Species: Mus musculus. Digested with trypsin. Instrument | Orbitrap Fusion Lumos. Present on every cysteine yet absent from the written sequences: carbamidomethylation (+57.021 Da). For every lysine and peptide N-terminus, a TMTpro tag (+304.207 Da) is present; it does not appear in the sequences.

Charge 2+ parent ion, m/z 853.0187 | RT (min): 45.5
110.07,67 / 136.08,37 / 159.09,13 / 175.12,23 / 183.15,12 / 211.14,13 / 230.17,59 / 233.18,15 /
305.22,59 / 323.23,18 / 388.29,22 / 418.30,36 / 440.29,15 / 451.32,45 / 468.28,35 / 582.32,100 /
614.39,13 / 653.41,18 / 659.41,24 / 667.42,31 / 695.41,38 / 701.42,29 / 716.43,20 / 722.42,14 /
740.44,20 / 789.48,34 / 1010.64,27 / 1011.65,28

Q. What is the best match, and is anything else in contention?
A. YNIPLVSYK
Match confidence: almost certain

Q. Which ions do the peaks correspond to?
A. 136.08 = immonium Y; 183.15 = internal IP-CO; 211.14 = internal IP; 305.22 = tag ion; 440.29 = a1; 451.32 = y1; 468.28 = b1; 582.32 = b2; 614.39 = y2; 667.42 = a3; 695.41 = b3; 701.42 = y3; 1010.64 = y6; 1011.65 = y6 M+1